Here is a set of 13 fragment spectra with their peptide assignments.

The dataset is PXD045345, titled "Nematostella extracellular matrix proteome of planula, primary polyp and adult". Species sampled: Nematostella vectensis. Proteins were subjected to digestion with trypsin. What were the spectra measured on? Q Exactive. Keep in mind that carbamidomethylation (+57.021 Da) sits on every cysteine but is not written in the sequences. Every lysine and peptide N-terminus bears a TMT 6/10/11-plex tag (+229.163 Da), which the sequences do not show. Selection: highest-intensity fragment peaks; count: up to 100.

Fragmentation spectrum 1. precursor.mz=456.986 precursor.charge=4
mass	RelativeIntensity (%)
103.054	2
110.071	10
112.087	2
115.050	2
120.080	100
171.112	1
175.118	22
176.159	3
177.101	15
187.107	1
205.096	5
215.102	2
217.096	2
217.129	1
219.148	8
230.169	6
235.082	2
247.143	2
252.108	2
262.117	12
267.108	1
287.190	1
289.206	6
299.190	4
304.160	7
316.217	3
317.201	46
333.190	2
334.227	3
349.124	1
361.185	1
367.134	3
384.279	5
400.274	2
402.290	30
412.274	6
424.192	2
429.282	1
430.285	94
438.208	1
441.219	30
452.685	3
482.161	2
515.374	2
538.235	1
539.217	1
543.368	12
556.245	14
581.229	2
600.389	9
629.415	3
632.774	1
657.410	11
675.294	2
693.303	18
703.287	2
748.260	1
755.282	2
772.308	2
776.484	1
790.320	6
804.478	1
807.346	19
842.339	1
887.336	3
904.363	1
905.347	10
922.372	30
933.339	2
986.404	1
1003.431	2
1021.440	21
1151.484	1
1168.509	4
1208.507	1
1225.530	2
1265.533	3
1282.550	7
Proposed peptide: SILGGFVDNHDHER
Estimated confidence: confident
Alternatives: none in contention
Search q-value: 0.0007
Labelled peaks:
175.118	y1+
304.160	y2+
441.219	y3+
556.245	y4+
693.303	y5+
807.346	y6+
922.372	y7+
1021.440	y8+
1168.509	y9+
1225.530	y10+
1282.550	y11+
317.201	b1+
430.285	b2+
543.368	b3+
600.389	b4+
657.410	b5+
804.478	b6+
424.192	y3-NH3+
538.235	y4-H2O+
539.217	y4-NH3+
675.294	y5-H2O+
790.320	y6-NH3+
904.363	y7-H2O+
905.347	y7-NH3+
452.685	y7-H2O++
1003.431	y8-H2O+
1151.484	y9-NH3+
1208.507	y10-NH3+
1265.533	y11-NH3+
632.774	y11-H2O++
412.274	b2-H2O+
289.206	a1+
402.290	a2+
515.374	a3+
629.415	a5+
776.484	a6+
115.050	GG internal
171.112	LG internal
177.101	GF-CO internal
187.107	VD-CO internal
205.096	GF internal
215.102	VD internal
219.148	FV-CO internal
247.143	FV internal
252.108	NH internal
262.117	GGF internal
267.108	HE internal
361.185	GGFV internal
367.134	DNH internal
482.161	DNHD internal
110.071	H immonium
112.087	R-NH3 immonium
120.080	F immonium
230.169	intact tag

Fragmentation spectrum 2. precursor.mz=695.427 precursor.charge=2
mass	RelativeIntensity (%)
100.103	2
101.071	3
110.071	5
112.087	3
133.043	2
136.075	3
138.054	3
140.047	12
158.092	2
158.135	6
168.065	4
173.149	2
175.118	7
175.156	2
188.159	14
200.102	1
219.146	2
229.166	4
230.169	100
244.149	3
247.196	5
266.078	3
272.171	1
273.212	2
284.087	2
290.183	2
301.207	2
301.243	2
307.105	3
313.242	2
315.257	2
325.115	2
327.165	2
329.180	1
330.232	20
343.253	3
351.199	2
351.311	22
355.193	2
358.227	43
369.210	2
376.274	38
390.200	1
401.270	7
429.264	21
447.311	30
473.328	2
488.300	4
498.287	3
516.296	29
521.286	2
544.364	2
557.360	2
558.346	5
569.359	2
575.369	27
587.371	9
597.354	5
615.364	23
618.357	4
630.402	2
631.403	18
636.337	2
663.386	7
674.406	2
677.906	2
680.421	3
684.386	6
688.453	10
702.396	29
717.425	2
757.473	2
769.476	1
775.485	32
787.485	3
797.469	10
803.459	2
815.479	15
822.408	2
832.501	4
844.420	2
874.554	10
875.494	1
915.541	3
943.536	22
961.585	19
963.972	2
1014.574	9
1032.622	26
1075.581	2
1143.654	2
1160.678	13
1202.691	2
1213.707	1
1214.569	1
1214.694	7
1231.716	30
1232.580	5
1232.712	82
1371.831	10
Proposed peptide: QASVSIQAK
Estimated confidence: confident
Alternatives: none in contention
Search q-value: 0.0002
Labelled peaks:
376.274	y1+
447.311	y2+
575.369	y3+
688.453	y4+
775.485	y5+
874.554	y6+
961.585	y7+
1032.622	y8+
358.227	b1+
429.264	b2+
516.296	b3+
615.364	b4+
702.396	b5+
815.479	b6+
943.536	b7+
1014.574	b8+
557.360	y3-H2O+
558.346	y3-NH3+
757.473	y5-H2O+
498.287	b3-H2O+
597.354	b4-H2O+
684.386	b5-H2O+
797.469	b6-H2O+
330.232	a1+
401.270	a2+
488.300	a3+
587.371	a4+
674.406	a5+
787.485	a6+
915.541	a7+
200.102	QA internal
329.180	SIQ internal
101.071	Q immonium
230.169	intact tag

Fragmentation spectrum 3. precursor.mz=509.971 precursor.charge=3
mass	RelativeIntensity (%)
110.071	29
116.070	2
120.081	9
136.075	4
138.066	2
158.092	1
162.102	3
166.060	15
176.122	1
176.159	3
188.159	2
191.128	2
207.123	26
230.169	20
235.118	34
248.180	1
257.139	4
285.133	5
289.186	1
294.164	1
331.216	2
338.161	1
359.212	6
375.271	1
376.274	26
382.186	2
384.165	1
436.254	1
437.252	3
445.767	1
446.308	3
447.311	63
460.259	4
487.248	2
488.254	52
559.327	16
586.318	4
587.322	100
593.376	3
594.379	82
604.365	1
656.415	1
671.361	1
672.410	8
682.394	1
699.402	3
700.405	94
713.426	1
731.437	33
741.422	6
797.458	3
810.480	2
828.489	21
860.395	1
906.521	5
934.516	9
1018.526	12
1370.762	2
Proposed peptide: EEVIPHFAK
Estimated confidence: confident
Alternatives: none in contention
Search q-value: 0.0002
Labelled peaks:
376.274	y1+
447.311	y2+
594.379	y3+
731.437	y4+
828.489	y5+
359.212	b1+
488.254	b2+
587.322	b3+
700.405	b4+
797.458	b5+
934.516	b6+
713.426	y4-H2O+
682.394	b4-H2O+
331.216	a1+
460.259	a2+
559.327	a3+
672.410	a4+
906.521	a6+
207.123	PH-CO internal
235.118	PH internal
257.139	HF-CO internal
285.133	HF internal
382.186	PHF internal
110.071	H immonium
120.081	F immonium
230.169	intact tag

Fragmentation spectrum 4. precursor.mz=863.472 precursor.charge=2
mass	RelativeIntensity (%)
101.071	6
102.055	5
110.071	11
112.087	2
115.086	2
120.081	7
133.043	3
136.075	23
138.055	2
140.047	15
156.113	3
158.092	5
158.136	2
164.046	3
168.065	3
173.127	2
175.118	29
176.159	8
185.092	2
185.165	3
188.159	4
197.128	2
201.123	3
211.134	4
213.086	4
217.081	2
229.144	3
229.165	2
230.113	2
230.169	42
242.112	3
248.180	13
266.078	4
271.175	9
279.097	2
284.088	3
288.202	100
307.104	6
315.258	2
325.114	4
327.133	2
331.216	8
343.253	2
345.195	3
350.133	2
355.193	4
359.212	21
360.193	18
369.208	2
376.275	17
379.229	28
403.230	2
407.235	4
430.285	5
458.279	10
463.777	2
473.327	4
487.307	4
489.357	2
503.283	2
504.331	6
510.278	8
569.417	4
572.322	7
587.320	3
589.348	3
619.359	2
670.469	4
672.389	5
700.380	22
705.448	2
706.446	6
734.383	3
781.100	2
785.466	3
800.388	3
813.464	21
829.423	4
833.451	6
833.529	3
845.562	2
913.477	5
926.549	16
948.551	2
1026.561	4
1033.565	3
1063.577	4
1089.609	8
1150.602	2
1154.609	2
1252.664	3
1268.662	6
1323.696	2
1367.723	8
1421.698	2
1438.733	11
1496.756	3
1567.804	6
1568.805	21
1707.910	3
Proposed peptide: EVNQILYYADIR
Estimated confidence: confident
Alternatives: none in contention
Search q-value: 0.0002
Labelled peaks:
175.118	y1+
288.202	y2+
403.230	y3+
800.388	y6+
913.477	y7+
1026.561	y8+
1154.609	y9+
1268.662	y10+
1367.723	y11+
359.212	b1+
458.279	b2+
572.322	b3+
700.380	b4+
813.464	b5+
926.549	b6+
1089.609	b7+
1252.664	b8+
1323.696	b9+
1438.733	b10+
158.092	y1-NH3+
271.175	y2-NH3+
1421.698	b10-NH3+
331.216	a1+
430.285	a2+
672.389	a4+
785.466	a5+
327.133	YY internal
350.133	YAD internal
101.071	Q immonium
102.055	E immonium
112.087	R-NH3 immonium
136.075	Y immonium
230.169	intact tag

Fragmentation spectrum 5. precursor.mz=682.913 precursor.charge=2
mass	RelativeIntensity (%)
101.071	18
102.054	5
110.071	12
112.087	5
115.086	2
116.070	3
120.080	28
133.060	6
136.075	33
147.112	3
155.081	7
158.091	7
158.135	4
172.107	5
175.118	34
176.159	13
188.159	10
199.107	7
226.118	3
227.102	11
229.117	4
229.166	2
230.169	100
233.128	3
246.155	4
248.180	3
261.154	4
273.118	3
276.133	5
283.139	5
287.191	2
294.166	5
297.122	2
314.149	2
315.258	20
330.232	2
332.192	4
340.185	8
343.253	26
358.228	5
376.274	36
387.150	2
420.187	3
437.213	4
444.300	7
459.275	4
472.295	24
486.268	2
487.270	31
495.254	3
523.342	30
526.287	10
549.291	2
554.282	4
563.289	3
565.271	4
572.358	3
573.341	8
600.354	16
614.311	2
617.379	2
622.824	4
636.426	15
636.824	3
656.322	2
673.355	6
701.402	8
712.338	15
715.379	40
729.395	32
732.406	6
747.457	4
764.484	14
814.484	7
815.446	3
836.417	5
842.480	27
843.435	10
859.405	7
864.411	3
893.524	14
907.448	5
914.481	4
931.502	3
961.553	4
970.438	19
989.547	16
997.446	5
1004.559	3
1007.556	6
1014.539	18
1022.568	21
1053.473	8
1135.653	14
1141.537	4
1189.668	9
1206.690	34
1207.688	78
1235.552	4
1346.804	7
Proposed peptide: LEEQLFK
Estimated confidence: confident
Alternatives: none in contention
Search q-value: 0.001
Labelled peaks:
376.274	y1+
523.342	y2+
636.426	y3+
764.484	y4+
893.524	y5+
1022.568	y6+
343.253	b1+
472.295	b2+
729.395	b4+
842.480	b5+
989.547	b6+
747.457	y4-NH3+
1004.559	y6-H2O+
315.258	a1+
444.300	a2+
573.341	a3+
701.402	a4+
814.484	a5+
961.553	a6+
387.150	EEQ internal
101.071	Q immonium
102.054	E immonium
120.080	F immonium
230.169	intact tag

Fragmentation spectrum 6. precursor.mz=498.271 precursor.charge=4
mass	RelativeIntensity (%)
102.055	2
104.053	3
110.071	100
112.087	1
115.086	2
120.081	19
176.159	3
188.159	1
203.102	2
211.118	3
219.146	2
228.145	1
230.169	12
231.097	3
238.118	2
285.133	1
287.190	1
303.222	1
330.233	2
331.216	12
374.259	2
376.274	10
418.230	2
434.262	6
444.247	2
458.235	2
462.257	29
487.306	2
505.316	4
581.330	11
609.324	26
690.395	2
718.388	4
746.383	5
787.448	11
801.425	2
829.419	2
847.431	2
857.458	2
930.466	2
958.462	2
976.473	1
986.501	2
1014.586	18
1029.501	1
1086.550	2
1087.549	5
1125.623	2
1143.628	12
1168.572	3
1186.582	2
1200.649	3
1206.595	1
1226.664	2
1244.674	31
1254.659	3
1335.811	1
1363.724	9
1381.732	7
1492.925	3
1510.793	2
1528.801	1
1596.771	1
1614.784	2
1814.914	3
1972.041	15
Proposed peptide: TMFHTEARPNAEK
Estimated confidence: confident
Alternatives: none in contention
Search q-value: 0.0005
Labelled peaks:
376.274	y1+
505.316	y2+
690.395	y4+
787.448	y5+
1014.586	y7+
1143.628	y8+
1244.674	y9+
1381.732	y10+
1528.801	y11+
331.216	b1+
462.257	b2+
609.324	b3+
746.383	b4+
847.431	b5+
976.473	b6+
1614.784	b12+
487.306	y2-H2O+
1125.623	y8-H2O+
1226.664	y9-H2O+
1363.724	y10-H2O+
1510.793	y11-H2O+
444.247	b2-H2O+
829.419	b5-H2O+
958.462	b6-H2O+
1029.501	b7-H2O+
1186.582	b8-NH3+
1596.771	b12-H2O+
303.222	a1+
434.262	a2+
581.330	a3+
718.388	a4+
203.102	TE-CO internal
228.145	AR internal
231.097	TE internal
285.133	FH internal
458.235	TEAR internal
102.055	E immonium
104.053	M immonium
110.071	H immonium
112.087	R-NH3 immonium
120.081	F immonium
230.169	intact tag

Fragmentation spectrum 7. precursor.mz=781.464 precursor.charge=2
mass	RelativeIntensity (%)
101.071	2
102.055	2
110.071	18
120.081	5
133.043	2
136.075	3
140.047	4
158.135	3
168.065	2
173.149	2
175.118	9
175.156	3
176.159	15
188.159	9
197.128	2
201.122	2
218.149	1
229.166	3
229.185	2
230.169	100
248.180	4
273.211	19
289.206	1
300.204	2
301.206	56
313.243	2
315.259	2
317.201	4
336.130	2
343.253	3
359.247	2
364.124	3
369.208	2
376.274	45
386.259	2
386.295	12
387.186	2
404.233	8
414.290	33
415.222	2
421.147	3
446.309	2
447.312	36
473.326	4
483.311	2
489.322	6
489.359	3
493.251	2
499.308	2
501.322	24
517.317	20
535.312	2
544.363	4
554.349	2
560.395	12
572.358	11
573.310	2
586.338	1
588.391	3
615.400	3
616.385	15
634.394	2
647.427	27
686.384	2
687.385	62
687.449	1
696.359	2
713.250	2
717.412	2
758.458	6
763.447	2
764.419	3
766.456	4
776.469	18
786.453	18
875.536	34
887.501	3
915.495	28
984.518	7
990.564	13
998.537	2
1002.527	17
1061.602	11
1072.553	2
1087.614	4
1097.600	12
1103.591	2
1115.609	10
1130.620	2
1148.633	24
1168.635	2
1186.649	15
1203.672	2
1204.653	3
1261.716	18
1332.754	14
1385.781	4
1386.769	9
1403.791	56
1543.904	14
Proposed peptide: ALSADVESLAK
Estimated confidence: confident
Alternatives: none in contention
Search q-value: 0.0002
Labelled peaks:
376.274	y1+
447.312	y2+
560.395	y3+
647.427	y4+
776.469	y5+
875.536	y6+
990.564	y7+
1061.602	y8+
1148.633	y9+
1261.716	y10+
301.206	b1+
414.290	b2+
501.322	b3+
572.358	b4+
687.385	b5+
786.453	b6+
915.495	b7+
1002.527	b8+
1115.609	b9+
1186.649	b10+
359.247	y1-NH3+
758.458	y5-H2O+
1130.620	y9-H2O+
483.311	b3-H2O+
554.349	b4-H2O+
984.518	b8-H2O+
1097.600	b9-H2O+
1168.635	b10-H2O+
273.211	a1+
386.295	a2+
473.326	a3+
544.363	a4+
887.501	a7+
1087.614	a9+
201.122	LS internal
387.186	LSAD internal
102.055	E immonium
230.169	intact tag

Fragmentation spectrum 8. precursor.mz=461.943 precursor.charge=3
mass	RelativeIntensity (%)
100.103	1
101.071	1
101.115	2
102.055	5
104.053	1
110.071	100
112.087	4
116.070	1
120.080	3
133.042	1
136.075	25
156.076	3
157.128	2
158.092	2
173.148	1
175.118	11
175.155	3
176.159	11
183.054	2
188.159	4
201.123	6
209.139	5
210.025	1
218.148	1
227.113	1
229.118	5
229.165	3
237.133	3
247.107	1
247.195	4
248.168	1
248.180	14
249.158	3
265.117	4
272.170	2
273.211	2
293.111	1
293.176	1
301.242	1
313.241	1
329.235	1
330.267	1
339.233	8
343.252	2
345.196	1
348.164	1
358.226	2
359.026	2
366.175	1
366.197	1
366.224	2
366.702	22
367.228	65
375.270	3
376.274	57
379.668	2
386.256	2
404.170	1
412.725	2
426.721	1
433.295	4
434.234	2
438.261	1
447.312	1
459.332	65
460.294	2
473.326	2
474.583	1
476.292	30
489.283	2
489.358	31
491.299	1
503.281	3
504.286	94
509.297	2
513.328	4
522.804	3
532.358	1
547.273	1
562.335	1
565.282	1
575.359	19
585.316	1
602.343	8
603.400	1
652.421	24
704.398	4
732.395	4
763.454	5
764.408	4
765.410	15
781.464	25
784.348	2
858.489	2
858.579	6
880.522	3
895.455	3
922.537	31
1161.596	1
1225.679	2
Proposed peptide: HHVEYLK
Estimated confidence: confident
Alternatives: none in contention
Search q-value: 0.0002
Labelled peaks:
376.274	y1+
489.358	y2+
652.421	y3+
781.464	y4+
509.297	y6++
367.228	b1+
504.286	b2+
732.395	b4+
366.702	b4++
895.455	b5+
763.454	y4-H2O+
293.176	b3-H2O++
339.233	a1+
476.292	a2+
575.359	a3+
704.398	a4+
201.123	VE-CO internal
209.139	HV-CO internal
229.118	VE internal
237.133	HV internal
265.117	EY-CO internal
293.111	EY internal
348.164	HVE-H2O internal
366.175	HVE internal
102.055	E immonium
110.071	H immonium
136.075	Y immonium

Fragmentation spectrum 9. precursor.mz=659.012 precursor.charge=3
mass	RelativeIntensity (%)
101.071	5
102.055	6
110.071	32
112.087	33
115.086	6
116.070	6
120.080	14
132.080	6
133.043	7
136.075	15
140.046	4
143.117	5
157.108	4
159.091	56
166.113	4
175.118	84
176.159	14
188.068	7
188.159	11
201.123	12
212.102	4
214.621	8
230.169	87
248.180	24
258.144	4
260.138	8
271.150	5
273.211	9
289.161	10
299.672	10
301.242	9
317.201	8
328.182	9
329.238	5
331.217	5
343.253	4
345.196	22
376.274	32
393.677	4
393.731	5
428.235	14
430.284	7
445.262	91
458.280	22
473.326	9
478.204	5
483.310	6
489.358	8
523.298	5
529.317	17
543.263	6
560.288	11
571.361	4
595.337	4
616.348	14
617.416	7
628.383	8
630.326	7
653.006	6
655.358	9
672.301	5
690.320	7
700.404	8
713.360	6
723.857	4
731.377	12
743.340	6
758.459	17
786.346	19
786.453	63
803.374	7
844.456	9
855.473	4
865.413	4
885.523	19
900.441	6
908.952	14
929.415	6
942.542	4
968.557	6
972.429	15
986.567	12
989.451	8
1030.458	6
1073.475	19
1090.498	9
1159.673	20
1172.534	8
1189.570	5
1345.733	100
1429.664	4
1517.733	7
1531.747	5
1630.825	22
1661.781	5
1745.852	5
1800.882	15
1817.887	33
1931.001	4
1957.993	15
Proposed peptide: DLASGIVTWNEDNRR
Estimated confidence: confident
Alternatives: none in contention
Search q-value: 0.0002
Labelled peaks:
175.118	y1+
331.217	y2+
166.113	y2++
445.262	y3+
560.288	y4+
803.374	y6+
989.451	y7+
1090.498	y8+
1189.570	y9+
723.857	y12++
1517.733	y13+
1630.825	y14+
345.196	b1+
458.280	b2+
529.317	b3+
616.348	b4+
786.453	b6+
885.523	b7+
986.567	b8+
157.108	y1-H2O+
428.235	y3-NH3+
214.621	y3-NH3++
543.263	y4-NH3+
672.301	y5-NH3+
786.346	y6-NH3+
393.677	y6-NH3++
972.429	y7-NH3+
1073.475	y8-NH3+
1172.534	y9-NH3+
1429.664	y12-NH3+
655.358	b5-H2O+
968.557	b8-H2O+
317.201	a1+
430.284	a2+
758.459	a6+
653.006	precursor-H2O+++
201.123	VT internal
258.144	SGI internal
271.150	NR internal
102.055	E immonium
112.087	R-NH3 immonium
159.091	W immonium
230.169	intact tag

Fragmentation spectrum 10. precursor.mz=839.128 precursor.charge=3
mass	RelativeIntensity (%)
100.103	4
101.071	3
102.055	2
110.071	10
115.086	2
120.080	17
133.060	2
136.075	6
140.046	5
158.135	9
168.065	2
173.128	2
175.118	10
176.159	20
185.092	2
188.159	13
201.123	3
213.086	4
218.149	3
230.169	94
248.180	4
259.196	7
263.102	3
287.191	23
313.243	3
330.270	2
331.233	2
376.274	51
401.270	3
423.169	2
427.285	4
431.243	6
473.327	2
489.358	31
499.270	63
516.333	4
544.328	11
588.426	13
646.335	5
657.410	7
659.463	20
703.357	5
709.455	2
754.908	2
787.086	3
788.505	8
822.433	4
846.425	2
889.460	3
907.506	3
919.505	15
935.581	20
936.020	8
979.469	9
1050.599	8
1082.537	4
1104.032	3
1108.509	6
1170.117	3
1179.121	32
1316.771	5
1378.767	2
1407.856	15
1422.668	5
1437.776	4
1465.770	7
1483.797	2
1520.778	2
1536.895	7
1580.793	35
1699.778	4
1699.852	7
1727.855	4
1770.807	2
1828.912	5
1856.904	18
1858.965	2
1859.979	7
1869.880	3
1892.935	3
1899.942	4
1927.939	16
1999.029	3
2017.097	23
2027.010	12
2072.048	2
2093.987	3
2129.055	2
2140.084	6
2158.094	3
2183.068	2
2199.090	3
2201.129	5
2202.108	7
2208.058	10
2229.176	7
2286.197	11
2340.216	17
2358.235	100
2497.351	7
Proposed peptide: GPDFGFEEKDFEAVLK
Estimated confidence: confident
Alternatives: none in contention
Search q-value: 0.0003
Labelled peaks:
376.274	y1+
489.358	y2+
588.426	y3+
659.463	y4+
788.505	y5+
935.581	y6+
1050.599	y7+
1407.856	y8+
1536.895	y9+
2017.097	y13+
2229.176	y15+
287.191	b1+
499.270	b3+
646.335	b4+
703.357	b5+
979.469	b7+
1108.509	b8+
1465.770	b9+
1580.793	b10+
1727.855	b11+
1856.904	b12+
1927.939	b13+
2027.010	b14+
2140.084	b15+
259.196	a1+
1437.776	a9+
1828.912	a12+
1899.942	a13+
185.092	PD-CO internal
213.086	PD internal
263.102	DF internal
102.055	E immonium
120.080	F immonium
230.169	intact tag

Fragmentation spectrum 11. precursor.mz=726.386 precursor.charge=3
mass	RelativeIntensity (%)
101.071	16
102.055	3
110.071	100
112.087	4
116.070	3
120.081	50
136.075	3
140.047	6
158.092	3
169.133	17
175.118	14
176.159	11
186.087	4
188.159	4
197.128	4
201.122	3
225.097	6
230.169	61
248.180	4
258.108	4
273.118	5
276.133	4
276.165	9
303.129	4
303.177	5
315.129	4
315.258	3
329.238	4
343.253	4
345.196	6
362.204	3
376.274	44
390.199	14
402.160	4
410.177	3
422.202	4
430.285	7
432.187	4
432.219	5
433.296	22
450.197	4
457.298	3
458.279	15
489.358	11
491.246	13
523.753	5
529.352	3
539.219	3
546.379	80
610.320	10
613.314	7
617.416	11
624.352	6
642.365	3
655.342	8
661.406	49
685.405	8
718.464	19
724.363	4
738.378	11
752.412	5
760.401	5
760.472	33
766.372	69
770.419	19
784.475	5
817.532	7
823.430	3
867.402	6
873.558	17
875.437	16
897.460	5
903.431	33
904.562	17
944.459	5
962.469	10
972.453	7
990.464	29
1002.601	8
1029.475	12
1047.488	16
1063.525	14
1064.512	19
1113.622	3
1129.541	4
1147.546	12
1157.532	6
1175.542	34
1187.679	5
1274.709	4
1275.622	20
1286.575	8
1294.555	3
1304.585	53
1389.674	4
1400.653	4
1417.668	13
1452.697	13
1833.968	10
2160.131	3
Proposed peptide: CTFQHSGQELVDGLK
Estimated confidence: confident
Alternatives: none in contention
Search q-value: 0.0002
Labelled peaks:
376.274	y1+
489.358	y2+
546.379	y3+
661.406	y4+
760.472	y5+
873.558	y6+
1002.601	y7+
1187.679	y9+
1274.709	y10+
770.419	y12++
390.199	b1+
491.246	b2+
766.372	b4+
903.431	b5+
990.464	b6+
1047.488	b7+
1175.542	b8+
1304.585	b9+
1417.668	b10+
529.352	y3-NH3+
1113.622	y8-NH3+
972.453	b6-H2O+
1029.475	b7-H2O+
1157.532	b8-H2O+
1286.575	b9-H2O+
1400.653	b10-NH3+
362.204	a1+
610.320	a3+
738.378	a4+
875.437	a5+
962.469	a6+
1147.546	a8+
1389.674	a10+
158.092	GQ-CO internal
186.087	GQ internal
225.097	HS internal
258.108	QE internal
273.118	SGQ internal
276.133	FQ internal
315.129	GQE internal
402.160	SGQE internal
410.177	QHSG internal
101.071	Q immonium
102.055	E immonium
110.071	H immonium
120.081	F immonium
230.169	intact tag

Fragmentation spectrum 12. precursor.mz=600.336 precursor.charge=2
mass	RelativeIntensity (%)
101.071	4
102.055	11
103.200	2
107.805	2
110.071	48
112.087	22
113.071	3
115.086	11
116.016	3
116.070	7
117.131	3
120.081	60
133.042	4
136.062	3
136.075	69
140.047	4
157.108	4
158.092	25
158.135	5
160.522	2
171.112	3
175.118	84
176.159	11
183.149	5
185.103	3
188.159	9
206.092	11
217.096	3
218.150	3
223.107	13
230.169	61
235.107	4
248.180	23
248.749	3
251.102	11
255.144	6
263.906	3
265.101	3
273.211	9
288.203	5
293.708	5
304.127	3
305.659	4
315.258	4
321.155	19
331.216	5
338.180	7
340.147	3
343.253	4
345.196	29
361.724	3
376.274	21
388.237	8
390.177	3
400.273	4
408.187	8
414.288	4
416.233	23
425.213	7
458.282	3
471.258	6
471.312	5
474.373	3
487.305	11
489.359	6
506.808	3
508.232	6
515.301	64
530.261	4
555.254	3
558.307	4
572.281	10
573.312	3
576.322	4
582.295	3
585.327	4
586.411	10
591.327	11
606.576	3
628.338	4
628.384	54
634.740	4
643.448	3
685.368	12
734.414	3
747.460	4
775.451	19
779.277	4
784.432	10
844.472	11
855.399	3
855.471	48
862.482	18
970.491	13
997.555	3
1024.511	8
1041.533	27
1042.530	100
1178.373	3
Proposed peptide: DAVIFSYR
Estimated confidence: confident
Alternatives: none in contention
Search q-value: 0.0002
Labelled peaks:
175.118	y1+
338.180	y2+
425.213	y3+
572.281	y4+
685.368	y5+
784.432	y6+
855.471	y7+
345.196	b1+
416.233	b2+
515.301	b3+
628.384	b4+
775.451	b5+
862.482	b6+
157.108	y1-H2O+
158.092	y1-NH3+
321.155	y2-NH3+
408.187	y3-NH3+
555.254	y4-NH3+
844.472	b6-H2O+
388.237	a2+
487.305	a3+
747.460	a5+
591.327	precursor-H2O++
171.112	AV internal
217.096	FS-H2O internal
223.107	SY-CO internal
235.107	FS internal
251.102	SY internal
112.087	R-NH3 immonium
120.081	F immonium
136.075	Y immonium
230.169	intact tag

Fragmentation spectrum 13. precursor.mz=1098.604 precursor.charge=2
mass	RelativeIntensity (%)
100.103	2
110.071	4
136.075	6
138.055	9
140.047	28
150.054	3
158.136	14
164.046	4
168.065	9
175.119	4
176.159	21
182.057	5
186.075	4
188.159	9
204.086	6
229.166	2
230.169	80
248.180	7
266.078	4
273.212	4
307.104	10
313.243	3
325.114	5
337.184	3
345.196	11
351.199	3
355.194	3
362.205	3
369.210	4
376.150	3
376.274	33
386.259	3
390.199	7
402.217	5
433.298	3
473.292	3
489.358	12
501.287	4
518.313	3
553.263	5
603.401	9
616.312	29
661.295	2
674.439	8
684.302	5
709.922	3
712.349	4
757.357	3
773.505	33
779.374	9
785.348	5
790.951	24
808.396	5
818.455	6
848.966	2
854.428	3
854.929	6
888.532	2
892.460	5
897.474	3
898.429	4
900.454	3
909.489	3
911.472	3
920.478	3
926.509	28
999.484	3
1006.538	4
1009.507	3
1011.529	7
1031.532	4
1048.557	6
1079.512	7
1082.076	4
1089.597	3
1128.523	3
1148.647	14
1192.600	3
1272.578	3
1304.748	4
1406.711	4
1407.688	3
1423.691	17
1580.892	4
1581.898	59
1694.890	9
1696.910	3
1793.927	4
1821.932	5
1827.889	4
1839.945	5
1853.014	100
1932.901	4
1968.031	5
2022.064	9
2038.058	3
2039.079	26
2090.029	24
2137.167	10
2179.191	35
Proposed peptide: DGVDYIRPYDVANLK
Estimated confidence: confident
Alternatives: none in contention
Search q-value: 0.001
Labelled peaks:
376.274	y1+
489.358	y2+
603.401	y3+
674.439	y4+
773.505	y5+
888.532	y6+
1148.647	y8+
1304.748	y9+
1580.892	y11+
790.951	y11++
926.509	y14++
345.196	b1+
402.217	b2+
501.287	b3+
616.312	b4+
779.374	b5+
892.460	b6+
1048.557	b7+
1423.691	b10+
712.349	b10++
854.428	b13++
1031.532	b7-NH3+
473.292	a3+
1089.597	precursor-H2O++
376.150	PYD internal
136.075	Y immonium
230.169	intact tag